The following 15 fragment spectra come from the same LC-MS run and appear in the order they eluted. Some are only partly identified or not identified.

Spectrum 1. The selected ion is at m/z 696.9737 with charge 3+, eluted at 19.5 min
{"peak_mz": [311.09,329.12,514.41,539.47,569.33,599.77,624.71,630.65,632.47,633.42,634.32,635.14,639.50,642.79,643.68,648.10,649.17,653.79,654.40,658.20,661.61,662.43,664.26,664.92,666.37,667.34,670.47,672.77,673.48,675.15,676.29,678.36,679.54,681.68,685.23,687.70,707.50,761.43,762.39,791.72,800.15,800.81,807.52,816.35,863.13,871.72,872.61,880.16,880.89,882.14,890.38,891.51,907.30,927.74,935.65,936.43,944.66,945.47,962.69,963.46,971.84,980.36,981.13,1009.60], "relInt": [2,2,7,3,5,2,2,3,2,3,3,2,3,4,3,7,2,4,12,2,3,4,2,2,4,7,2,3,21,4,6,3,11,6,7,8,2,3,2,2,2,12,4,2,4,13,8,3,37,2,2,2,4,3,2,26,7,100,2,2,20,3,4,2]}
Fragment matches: [(514.41, "y8++"), (632.47, "y5"), (664.92, "b10++"), (673.48, "y15+++"), (675.15, "b5"), (761.43, "y6"), (762.39, "y6 isotope"), (800.81, "y12++"), (807.52, "b12++"), (871.72, "b13++ or y13-H2O++"), (880.89, "y13++"), (890.38, "y7"), (936.43, "y14-H2O++"), (945.47, "y14++"), (971.84, "b15++")]
Best candidate: AKEC(+57.02)WEQ(+0.98)EHEEREAEK
How sure: tentative, 40%
Not ruled out: AKEC(+57.02)WEQEHEER(+0.98)EAEK, speculative, 20%; AKEC(+57.02)WEQEHEEREAEK with an M+1 precursor, speculative, 10%
Precursor neutral mass: 2087.899 Da

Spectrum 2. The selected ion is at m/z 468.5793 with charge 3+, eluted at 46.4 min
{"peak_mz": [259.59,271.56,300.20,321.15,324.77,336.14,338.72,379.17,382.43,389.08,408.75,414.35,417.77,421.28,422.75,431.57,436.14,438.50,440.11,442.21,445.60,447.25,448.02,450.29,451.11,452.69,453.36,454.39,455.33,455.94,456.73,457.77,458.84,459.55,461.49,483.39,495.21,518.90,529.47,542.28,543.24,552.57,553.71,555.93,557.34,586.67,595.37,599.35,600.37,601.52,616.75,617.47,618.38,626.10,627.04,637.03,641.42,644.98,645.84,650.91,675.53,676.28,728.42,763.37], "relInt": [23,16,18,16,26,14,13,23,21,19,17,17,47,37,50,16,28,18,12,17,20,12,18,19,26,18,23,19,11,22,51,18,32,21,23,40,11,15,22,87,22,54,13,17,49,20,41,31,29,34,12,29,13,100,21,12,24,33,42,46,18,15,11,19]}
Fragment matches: [(321.15, "y5++"), (338.72, "b5++"), (379.17, "y3"), (382.43, "b6++"), (438.50, "y7++"), (542.28, "y4"), (543.24, "y4 isotope"), (595.37, "y9++"), (641.42, "y5"), (645.84, "y10++"), (728.42, "y6"), (763.37, "b6")]
Best candidate: LTK(+57.02)EFSVYMTK
How sure: speculative, 25%
Not ruled out: LTKE(+57.02)FSVYMTK, speculative, 15%
Precursor neutral mass: 1402.716 Da

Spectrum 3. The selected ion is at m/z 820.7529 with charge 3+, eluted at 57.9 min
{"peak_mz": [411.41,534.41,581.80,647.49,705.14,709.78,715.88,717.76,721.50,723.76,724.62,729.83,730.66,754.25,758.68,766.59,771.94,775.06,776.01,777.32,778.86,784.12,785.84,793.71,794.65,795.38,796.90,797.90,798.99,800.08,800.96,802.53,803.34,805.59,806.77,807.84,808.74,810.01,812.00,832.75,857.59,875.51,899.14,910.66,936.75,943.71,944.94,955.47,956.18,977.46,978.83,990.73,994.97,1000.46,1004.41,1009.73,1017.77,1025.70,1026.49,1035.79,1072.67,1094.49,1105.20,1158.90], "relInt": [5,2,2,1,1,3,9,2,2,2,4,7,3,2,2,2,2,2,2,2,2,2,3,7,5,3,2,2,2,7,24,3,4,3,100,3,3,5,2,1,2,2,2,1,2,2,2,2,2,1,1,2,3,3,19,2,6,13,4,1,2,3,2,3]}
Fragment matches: [(1025.70, "y18++")]
Best candidate: C(+57.02)LHPLASETFVSKDGK(+43.01)ILC(+57.02)NK
How sure: speculative, 15%
Not ruled out: (+43.01)-C(+57.02)LHPLASETFVSKDGKILC(+57.02)NK, speculative, 15%
Precursor neutral mass: 2459.237 Da

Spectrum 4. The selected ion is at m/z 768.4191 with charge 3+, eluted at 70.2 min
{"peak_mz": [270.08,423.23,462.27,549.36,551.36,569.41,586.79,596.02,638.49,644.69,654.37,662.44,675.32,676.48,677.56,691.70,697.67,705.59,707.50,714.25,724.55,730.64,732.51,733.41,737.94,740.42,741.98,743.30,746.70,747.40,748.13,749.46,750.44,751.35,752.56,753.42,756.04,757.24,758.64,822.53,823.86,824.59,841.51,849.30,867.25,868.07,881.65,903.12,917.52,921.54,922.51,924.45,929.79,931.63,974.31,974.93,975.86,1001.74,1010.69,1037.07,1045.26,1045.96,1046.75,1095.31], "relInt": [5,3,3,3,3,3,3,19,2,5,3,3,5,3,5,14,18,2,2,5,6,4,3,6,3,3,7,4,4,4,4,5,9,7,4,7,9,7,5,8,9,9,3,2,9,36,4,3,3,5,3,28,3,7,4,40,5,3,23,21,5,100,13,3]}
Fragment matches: [(551.36, "b6-H2O"), (569.41, "b6"), (697.67, "y18+++"), (753.42, "b8-H2O"), (824.59, "y13++"), (868.07, "y14++"), (924.45, "y15++"), (974.93, "y16++"), (1010.69, "y17++"), (1037.07, "y18-H2O++"), (1045.96, "y18++")]
Best candidate: IVAATLSDPELFK(+58.01)EWKGNVK
How sure: speculative, 20%
Not ruled out: IVAATLSDPELFKEWK(+58.01)GNVK, speculative, 15%
Precursor neutral mass: 2302.235 Da

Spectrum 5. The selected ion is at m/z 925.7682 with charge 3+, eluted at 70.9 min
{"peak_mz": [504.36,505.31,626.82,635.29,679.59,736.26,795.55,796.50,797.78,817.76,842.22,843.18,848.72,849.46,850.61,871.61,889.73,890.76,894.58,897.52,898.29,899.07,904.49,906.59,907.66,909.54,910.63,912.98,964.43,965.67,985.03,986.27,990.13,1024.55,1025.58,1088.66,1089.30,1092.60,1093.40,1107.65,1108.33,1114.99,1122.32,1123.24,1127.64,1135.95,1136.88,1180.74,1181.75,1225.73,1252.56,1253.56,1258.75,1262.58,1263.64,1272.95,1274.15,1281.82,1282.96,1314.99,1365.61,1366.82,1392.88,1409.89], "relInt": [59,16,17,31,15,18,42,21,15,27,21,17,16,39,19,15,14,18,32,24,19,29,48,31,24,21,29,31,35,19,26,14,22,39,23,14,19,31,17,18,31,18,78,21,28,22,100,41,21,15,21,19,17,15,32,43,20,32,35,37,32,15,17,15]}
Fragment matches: no assignments
Best candidate: no peptide assigned
Precursor neutral mass: 2774.283 Da

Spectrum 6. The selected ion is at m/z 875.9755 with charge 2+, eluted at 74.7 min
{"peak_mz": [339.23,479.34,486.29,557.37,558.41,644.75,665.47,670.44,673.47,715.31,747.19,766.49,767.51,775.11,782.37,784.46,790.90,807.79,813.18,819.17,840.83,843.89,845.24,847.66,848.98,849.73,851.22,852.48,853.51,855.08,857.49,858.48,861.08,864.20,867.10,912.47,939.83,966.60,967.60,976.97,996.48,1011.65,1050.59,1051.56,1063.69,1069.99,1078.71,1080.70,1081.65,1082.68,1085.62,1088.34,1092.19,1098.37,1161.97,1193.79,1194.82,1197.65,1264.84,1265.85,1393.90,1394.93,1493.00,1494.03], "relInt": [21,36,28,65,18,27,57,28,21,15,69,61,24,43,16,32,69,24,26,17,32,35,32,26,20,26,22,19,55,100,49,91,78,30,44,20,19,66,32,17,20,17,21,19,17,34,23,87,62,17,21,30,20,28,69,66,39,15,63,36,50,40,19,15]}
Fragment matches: no assignments
Best candidate: unassigned
Precursor neutral mass: 1749.936 Da

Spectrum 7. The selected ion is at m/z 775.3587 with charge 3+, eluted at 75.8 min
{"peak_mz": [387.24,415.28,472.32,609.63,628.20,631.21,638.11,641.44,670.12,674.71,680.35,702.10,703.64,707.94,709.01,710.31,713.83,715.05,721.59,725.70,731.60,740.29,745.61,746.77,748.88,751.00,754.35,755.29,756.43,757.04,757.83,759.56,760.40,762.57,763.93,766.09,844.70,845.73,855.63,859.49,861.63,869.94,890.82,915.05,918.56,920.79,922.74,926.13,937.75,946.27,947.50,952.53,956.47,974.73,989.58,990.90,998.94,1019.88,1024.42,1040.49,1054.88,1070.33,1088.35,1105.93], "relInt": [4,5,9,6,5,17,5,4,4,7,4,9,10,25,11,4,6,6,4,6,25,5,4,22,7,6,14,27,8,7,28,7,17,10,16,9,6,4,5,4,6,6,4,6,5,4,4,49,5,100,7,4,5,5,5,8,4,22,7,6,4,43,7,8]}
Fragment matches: no assignments
Best candidate: unknown
Precursor neutral mass: 2323.054 Da

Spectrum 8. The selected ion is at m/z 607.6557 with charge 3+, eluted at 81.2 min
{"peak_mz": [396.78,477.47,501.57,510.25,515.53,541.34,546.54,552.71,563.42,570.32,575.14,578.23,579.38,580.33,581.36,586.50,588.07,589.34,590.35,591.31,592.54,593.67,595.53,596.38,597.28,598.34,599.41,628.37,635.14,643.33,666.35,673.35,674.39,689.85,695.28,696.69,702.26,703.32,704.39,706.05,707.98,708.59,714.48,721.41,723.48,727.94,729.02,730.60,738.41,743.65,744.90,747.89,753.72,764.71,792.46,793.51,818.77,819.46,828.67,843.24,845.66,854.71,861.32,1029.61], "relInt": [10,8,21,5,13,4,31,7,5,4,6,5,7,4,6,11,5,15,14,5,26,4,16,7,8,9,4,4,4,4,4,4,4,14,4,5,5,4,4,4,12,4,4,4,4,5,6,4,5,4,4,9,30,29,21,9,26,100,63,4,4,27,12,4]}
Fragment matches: [(396.78, "y6++"), (515.53, "b9++"), (579.38, "b10++"), (673.35, "b6"), (707.98, "b12++"), (764.71, "b13++"), (792.46, "y6"), (793.51, "y6 isotope"), (818.77, "y14++"), (819.46, "b14-H2O++"), (828.67, "b14++"), (1029.61, "b9")]
Best candidate: (+57.02)-KSADTLWGIQKELQF
How sure: tentative, 40%
Not ruled out: K(+57.02)SADTLWGIQKELQF, speculative, 20%; KSAD(+57.02)TLWGIQKELQF, speculative, 5%; KSADTLWGIQK(+57.02)ELQF, speculative, 5%
Precursor neutral mass: 1819.945 Da

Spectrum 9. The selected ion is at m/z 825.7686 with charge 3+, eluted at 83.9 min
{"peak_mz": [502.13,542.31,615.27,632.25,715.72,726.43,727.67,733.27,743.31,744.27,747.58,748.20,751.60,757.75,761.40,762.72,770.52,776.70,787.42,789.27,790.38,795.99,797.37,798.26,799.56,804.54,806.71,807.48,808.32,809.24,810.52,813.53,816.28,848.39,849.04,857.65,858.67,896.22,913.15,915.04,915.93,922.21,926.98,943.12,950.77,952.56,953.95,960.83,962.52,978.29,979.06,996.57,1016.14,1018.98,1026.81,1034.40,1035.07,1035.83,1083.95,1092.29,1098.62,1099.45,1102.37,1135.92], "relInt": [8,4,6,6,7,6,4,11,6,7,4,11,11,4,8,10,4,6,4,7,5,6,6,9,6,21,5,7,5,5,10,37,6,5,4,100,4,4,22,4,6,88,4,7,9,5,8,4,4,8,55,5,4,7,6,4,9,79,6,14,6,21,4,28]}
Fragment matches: [(632.25, "b6"), (733.27, "a7"), (761.40, "b7"), (787.42, "y7"), (857.65, "y16++"), (979.06, "y18++"), (1035.83, "y19++"), (1099.45, "b21-H2O++"), (1135.92, "y21++")]
Best candidate: GM(+15.99)SLNLEPDN(+0.98)VGVVVFGNDKLIK
How sure: speculative, 35%
Not ruled out: GM(+15.99)SLNLEPDNVGVVVFGNDKLIK with an M+1 precursor, speculative, 25%; GM(+15.99)SLNLEPDNVGVVVFGN(+0.98)DKLIK, speculative, 20%
Precursor neutral mass: 2474.284 Da

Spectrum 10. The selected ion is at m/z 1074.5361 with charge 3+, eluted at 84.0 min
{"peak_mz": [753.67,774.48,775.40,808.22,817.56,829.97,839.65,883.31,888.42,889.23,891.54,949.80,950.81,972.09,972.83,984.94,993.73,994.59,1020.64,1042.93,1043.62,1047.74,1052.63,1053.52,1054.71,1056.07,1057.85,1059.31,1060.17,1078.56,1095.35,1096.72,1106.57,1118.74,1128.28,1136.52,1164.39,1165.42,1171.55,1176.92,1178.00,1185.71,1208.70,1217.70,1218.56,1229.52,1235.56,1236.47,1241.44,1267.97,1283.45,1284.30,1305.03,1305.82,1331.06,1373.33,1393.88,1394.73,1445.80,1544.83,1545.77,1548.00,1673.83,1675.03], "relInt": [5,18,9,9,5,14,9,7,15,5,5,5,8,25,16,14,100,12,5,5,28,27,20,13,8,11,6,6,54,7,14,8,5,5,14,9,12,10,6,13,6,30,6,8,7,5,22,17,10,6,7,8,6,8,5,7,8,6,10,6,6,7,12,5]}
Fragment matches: [(774.48, "y14++"), (808.22, "b16++"), (1043.62, "y20-H2O++"), (1052.63, "y20++"), (1078.56, "b22++"), (1136.52, "b23++ or y22-H2O++"), (1185.71, "b24++"), (1305.82, "y11"), (1544.83, "b15"), (1545.77, "b15 isotope")]
Best candidate: VAVGQEQAFSVNTRGAGGQGQLDVRM(+15.99)TSPSR with an M+2 precursor
How sure: tentative, 45%
Precursor neutral mass: 3220.586 Da (M+2 peak)

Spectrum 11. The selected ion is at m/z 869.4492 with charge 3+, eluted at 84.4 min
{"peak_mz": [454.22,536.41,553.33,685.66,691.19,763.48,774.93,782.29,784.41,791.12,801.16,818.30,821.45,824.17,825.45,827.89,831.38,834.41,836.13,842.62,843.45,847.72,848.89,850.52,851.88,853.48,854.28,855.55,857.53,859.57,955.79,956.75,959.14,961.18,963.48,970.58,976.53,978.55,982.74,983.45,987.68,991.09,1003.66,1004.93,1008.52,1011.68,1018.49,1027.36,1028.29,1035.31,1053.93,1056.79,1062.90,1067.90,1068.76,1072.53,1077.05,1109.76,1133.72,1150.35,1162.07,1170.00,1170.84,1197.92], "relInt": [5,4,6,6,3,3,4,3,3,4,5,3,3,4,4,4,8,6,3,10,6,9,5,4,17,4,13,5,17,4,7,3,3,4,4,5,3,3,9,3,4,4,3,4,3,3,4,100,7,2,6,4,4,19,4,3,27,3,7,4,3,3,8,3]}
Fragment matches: [(454.22, "b4"), (857.53, "y15++"), (1027.36, "y18++ or b19++"), (1077.05, "y19++")]
Best candidate: NPELVPQN(+0.98)YISDSPAQSIVQHLR
How sure: speculative, 30%
Not ruled out: NPELVPQNYISDSPAQSIVQ(+0.98)HLR, speculative, 25%; NPELVPQ(+0.98)NYISDSPAQSIVQHLR, speculative, 10%; NPELVPQNYISDSPAQSIVQHLR with an M+1 precursor, speculative, 5%
Precursor neutral mass: 2605.326 Da

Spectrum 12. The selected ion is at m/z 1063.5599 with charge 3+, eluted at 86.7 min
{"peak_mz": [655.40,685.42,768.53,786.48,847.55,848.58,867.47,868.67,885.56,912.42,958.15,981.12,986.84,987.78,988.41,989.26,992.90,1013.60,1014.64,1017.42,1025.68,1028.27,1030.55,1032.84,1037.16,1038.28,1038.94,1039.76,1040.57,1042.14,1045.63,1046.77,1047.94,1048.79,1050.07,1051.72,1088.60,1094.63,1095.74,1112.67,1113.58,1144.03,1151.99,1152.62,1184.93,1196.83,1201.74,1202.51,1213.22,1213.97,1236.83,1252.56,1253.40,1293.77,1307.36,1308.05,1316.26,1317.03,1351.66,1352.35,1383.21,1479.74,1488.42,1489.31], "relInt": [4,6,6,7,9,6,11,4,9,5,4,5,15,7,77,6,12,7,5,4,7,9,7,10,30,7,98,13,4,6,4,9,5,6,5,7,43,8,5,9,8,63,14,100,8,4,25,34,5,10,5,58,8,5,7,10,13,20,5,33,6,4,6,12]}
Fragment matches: [(685.42, "b7"), (768.53, "b8-H2O"), (786.48, "b8"), (847.55, "y7"), (848.58, "y7 isotope"), (885.56, "b9"), (988.41, "y17++"), (1013.60, "b10"), (1032.84, "y9"), (1038.94, "y18++"), (1088.60, "y19++"), (1094.63, "b11-H2O"), (1112.67, "b11"), (1113.58, "b11 isotope"), (1152.62, "y20++"), (1196.83, "b12-NH3"), (1202.51, "y21++"), (1213.97, "b12"), (1252.56, "y22++"), (1293.77, "b13-NH3"), (1308.05, "y23-H2O++"), (1317.03, "y23++"), (1352.35, "y24++")]
Best candidate: IVSGEAQTVQVTPEN(+0.98)LQDFVGKPVFTVER
How sure: speculative, 25%
Not ruled out: IVSGEAQTVQVTPENLQ(+0.98)DFVGKPVFTVER, speculative, 15%
Precursor neutral mass: 3187.658 Da

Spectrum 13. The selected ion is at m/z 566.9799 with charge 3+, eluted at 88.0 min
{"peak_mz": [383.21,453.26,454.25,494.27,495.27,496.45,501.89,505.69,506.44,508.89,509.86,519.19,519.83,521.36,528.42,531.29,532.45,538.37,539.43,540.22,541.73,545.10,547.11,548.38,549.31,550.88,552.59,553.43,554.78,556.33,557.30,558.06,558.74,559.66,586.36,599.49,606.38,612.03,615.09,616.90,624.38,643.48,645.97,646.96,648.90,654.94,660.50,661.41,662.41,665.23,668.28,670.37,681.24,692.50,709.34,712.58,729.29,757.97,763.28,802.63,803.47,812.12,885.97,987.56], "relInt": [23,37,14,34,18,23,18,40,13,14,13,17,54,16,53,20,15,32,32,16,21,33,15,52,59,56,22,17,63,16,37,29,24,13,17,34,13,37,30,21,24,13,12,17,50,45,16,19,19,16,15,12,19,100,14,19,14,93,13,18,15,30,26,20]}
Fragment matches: [(494.27, "b8++"), (528.42, "y4"), (550.88, "b9++"), (586.36, "b10++"), (599.49, "y5"), (709.34, "y11++"), (712.58, "y6"), (729.29, "b6"), (757.97, "y12++"), (987.56, "b8")]
Best candidate: ALPFWNEEIAPK(+43.01)IK
How sure: speculative, 35%
Precursor neutral mass: 1697.918 Da

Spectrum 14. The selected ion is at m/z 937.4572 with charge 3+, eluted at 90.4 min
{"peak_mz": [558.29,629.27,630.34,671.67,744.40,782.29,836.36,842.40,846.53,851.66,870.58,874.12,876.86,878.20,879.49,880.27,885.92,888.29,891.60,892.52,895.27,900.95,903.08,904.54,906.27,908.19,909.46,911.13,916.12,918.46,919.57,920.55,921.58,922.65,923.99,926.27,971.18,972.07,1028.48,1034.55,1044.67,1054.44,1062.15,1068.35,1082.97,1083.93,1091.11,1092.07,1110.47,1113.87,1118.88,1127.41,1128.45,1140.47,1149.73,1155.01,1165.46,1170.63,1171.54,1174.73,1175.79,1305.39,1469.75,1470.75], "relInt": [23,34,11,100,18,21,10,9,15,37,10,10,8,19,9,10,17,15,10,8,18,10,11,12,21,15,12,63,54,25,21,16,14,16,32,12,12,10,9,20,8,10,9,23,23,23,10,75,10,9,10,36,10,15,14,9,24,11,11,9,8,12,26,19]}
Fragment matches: [(558.29, "y5"), (629.27, "b5-NH3"), (630.34, "b5-NH3 isotope"), (671.67, "y13++"), (744.40, "y7"), (870.58, "b7"), (971.18, "y19++"), (1082.97, "y21++"), (1127.41, "b21++"), (1140.47, "y22++ or y11-NH3"), (1170.63, "b10 or b22++"), (1469.75, "b13"), (1470.75, "b13 isotope")]
Best candidate: C(+57.02)DRVDQ(-17.03)LTAQLADLAARGEGESPQAR
How sure: speculative, 35%
Precursor neutral mass: 2809.350 Da

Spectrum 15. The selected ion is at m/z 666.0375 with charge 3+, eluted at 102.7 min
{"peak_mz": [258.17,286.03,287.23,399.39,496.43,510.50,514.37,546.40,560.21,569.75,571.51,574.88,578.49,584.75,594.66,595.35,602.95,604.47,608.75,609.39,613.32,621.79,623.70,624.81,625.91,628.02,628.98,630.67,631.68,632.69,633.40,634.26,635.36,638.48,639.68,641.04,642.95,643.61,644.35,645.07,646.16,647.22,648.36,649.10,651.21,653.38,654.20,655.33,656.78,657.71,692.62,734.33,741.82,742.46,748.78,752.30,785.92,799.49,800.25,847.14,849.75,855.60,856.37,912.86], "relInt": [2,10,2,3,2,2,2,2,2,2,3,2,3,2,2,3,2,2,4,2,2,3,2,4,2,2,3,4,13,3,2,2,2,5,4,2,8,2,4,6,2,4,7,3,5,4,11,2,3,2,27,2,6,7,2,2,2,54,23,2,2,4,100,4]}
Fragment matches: [(258.17, "a3"), (286.03, "b3"), (399.39, "b4"), (578.49, "y10++"), (595.35, "b6-H2O"), (642.95, "y11++"), (692.62, "y12++"), (799.49, "y14++"), (856.37, "y15++")]
Best candidate: DGLLDVVEALQSPLVDK(+57.02)K
How sure: speculative, 25%
Not ruled out: DGLLDVVEALQSPLVD(+57.02)KK, speculative, 10%
Precursor neutral mass: 1995.091 Da

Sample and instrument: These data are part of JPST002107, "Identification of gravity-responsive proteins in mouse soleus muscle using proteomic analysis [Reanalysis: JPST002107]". In terms of species, the sample is from Mus musculus. The proteins underwent trypsin digestion. Fragmentation: CID; instrument: LTQ Orbitrap Elite. Fragment masses are of low resolution, good to about 0.5 m/z.